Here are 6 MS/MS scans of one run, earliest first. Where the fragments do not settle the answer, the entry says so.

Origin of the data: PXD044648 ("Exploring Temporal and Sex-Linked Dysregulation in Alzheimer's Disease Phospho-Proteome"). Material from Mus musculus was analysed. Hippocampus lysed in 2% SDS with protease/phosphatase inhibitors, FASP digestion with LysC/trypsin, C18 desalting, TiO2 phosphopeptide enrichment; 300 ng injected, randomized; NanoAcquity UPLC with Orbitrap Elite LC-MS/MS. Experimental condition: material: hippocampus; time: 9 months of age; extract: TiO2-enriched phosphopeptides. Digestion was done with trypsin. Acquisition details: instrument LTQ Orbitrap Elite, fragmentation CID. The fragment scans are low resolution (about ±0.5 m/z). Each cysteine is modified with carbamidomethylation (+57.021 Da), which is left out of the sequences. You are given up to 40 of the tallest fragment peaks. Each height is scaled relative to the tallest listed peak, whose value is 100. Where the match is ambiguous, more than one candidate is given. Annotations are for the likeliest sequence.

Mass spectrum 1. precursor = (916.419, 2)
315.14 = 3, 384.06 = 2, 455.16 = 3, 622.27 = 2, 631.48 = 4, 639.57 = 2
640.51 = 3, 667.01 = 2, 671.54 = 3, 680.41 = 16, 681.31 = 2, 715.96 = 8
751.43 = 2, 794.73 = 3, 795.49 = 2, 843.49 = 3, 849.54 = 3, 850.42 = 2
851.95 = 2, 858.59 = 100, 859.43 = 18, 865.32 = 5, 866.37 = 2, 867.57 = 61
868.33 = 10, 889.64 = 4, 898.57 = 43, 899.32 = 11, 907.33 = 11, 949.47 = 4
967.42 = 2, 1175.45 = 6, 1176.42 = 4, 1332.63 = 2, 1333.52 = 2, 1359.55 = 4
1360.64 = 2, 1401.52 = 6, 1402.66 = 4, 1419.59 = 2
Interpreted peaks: 315.14 y3; 680.41 y13 2+; 715.96 y14 2+; 851.95 y17 2+; 865.32 y8; 866.37 y8 isotope; 867.57 parent-H3PO4 2+; 907.33 parent-H2O 2+; 949.47 b10-H2O; 967.42 b10; 1359.55 y13; 1360.64 y13 isotope; 1419.59 b15-H3PO4
Leading candidate: ENSAAPSPGRPQSAS(+79.97)PAK
ID confidence: 95%
Bonds covered: 5 of 17

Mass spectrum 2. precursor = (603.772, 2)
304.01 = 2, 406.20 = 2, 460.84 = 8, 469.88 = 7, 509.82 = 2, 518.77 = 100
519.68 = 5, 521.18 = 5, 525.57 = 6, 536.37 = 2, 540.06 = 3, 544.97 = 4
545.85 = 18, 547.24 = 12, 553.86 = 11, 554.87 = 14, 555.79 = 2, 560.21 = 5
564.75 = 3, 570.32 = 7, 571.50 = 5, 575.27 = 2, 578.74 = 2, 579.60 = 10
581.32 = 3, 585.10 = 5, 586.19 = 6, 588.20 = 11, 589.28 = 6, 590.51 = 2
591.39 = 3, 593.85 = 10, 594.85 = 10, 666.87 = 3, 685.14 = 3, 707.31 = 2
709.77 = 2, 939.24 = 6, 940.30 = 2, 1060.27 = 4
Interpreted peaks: 518.77 y10 2+; 521.18 b6-H3PO4; 547.24 y11 2+; 554.87 parent-H3PO4 2+; 570.32 y6-H2O; 588.20 y6; 594.85 parent-H2O 2+; 939.24 y9; 940.30 y9 isotope; 1060.27 b11
Leading candidate: LGPPSS(+79.97)PSAADK
ID confidence: 65%
Other contenders: LGPPS(+79.97)SPSAADK, probability 20%

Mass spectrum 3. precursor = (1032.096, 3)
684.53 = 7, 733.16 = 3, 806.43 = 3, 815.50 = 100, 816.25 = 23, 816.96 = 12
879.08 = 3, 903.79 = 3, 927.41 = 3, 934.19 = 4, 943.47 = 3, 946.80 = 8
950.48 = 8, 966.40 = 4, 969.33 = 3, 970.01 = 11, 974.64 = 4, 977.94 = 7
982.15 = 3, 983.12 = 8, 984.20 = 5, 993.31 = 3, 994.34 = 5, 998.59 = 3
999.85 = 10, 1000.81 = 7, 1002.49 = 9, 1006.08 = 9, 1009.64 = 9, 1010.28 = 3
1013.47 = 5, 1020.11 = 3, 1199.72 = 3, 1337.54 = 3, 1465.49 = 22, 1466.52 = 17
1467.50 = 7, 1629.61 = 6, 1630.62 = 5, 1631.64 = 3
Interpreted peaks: 684.53 b13-H3PO4 2+; 806.43 y14-H2O 2+; 815.50 y14 2+; 903.79 b17-H3PO4 2+; 1009.64 b18 2+; 1337.54 b12; 1465.49 b13; 1466.52 b13 isotope; 1629.61 y14; 1630.62 y14 isotope
Leading candidate: TSRGS(+79.97)EPDDAQLQPPEDDDVNEDTVER
ID confidence: 25%
Other contenders: TS(+79.97)RGSEPDDAQLQPPEDDDVNEDTVER, probability 25%; T(+79.97)SRGSEPDDAQLQPPEDDDVNEDTVER, probability 10%

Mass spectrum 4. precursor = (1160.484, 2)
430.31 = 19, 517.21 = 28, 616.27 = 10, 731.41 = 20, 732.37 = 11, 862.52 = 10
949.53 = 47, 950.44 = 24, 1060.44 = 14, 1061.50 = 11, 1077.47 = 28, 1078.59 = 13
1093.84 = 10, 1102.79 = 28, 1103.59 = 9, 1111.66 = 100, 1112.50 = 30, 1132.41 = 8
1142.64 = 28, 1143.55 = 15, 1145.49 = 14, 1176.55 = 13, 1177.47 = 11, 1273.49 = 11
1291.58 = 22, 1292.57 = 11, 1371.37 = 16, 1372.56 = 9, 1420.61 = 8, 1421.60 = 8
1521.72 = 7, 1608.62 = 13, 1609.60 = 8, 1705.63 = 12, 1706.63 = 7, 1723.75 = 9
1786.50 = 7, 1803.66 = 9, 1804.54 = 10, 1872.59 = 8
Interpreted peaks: 430.31 y4; 517.21 y5; 616.27 y6; 731.41 y7; 732.37 y7 isotope; 862.52 y8 or y16 2+; 949.53 y9; 950.44 y9 isotope; 1077.47 y10; 1078.59 y10 isotope; 1111.66 parent-H3PO4 2+; 1145.49 b11-H3PO4; 1176.55 y11; 1177.47 y11 isotope; 1273.49 b12-H3PO4; 1291.58 y12; 1292.57 y12 isotope; 1371.37 b12; 1372.56 b12 isotope; 1420.61 y13; 1421.60 y13 isotope; 1521.72 y14; 1608.62 y15; 1609.60 y15 isotope; 1705.63 b16-H3PO4; 1723.75 y16; 1786.50 b16-NH3; 1803.66 b16; 1804.54 b16 isotope; 1872.59 b17-H2O
Leading candidate: SNS(+79.97)LDDSTEDVQSMDVSPVSK
ID confidence: 65%
Other contenders: S(+79.97)NSLDDSTEDVQSMDVSPVSK, probability 35%

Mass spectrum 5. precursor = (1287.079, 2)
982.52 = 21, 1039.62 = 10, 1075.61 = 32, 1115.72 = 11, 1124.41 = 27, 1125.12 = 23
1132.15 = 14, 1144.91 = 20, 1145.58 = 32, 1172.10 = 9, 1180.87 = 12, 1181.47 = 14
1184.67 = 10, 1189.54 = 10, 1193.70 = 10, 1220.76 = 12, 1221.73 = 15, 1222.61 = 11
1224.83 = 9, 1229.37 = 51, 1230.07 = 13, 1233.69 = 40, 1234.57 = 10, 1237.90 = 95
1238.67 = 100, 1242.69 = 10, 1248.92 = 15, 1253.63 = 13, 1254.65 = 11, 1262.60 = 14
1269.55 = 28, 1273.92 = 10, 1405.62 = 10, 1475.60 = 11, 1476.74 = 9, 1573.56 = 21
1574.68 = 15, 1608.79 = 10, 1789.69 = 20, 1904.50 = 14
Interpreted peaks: 982.52 b9-H2O; 1075.61 y20-H3PO4 2+ or y19 2+; 1124.41 y20 2+; 1132.15 y21-H3PO4 2+; 1144.91 b21-H3PO4 2+; 1180.87 y21 2+; 1193.70 b22-H3PO4 2+; 1237.90 parent-H3PO4 2+; 1242.69 b22 2+; 1405.62 y12; 1475.60 y14-H3PO4; 1573.56 y14; 1574.68 y14 isotope; 1789.69 y16; 1904.50 y17
Leading candidate: LVLPMDDSEPALNSLDDTRHS(+79.97)PA
ID confidence: 75%
Other contenders: LVLPMDDSEPALNS(+79.97)LDDTRHSPA, probability 15%; LVLPMDDSEPALNSLDDT(+79.97)RHSPA, probability 10%

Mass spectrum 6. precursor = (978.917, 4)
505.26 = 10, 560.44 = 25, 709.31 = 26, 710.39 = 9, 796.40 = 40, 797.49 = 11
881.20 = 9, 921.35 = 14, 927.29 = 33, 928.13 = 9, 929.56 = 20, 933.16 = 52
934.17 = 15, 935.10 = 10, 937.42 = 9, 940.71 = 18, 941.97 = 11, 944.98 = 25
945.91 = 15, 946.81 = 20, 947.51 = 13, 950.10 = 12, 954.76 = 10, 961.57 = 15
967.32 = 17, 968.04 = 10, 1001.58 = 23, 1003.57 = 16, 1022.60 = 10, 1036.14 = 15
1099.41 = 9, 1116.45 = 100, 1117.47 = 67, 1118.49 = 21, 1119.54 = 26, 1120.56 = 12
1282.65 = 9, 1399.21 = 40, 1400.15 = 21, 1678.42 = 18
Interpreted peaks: 505.26 y5; 560.44 y11 2+; 709.31 y7; 710.39 y7 isotope; 796.40 y8; 797.49 y8 isotope; 954.76 parent-H3PO4 4+; 967.32 b18 2+; 1003.57 b10; 1022.60 y10; 1099.41 b11-NH3; 1116.45 b11; 1117.47 b11 isotope; 1119.54 y11; 1120.56 y11 isotope; 1282.65 b13-H3PO4; 1399.21 y25 2+
Leading candidate: LPQSGSQSSMIPS(+79.97)PPEDDEEEDNDEPLLSGFGDVSK
ID confidence: 60%